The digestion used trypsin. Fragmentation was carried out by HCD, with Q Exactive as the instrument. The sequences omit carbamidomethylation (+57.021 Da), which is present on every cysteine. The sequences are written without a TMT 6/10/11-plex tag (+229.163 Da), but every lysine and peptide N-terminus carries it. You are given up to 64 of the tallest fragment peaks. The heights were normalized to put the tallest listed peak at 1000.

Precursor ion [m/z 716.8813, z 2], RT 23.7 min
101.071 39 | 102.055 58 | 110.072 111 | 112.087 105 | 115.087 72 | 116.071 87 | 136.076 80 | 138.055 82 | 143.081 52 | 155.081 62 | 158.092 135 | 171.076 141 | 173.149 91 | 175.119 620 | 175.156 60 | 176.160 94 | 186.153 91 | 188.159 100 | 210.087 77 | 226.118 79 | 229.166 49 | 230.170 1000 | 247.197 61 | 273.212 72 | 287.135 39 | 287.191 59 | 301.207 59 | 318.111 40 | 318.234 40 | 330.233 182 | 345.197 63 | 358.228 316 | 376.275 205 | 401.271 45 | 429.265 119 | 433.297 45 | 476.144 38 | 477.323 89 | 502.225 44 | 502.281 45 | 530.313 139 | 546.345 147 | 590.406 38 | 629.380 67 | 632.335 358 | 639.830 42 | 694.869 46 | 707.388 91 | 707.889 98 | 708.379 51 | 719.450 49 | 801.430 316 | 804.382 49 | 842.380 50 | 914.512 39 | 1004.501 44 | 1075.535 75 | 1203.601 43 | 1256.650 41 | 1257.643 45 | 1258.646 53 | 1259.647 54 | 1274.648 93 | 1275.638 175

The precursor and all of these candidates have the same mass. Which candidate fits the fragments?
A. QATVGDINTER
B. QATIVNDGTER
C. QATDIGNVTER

A
b and y ions matched in the spectrum: 12 for A, 7 for B and 7 for C.

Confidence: 99%
Ion assignments:
  101.071 immonium Q
  102.055 immonium E
  112.087 immonium R-NH3
  158.092 y1-NH3
  175.119 y1
  230.170 whole tag
  287.135 y2-NH3
  330.233 a1
  358.228 b1
  401.271 a2
  429.265 b2
  502.225 y4-NH3
  530.313 b3
  629.380 b4
  632.335 y5
  801.430 b6
  804.382 y7
  914.512 b7
  1004.501 y9
  1075.535 y10
  1258.646 b10
  1259.647 b10 M+1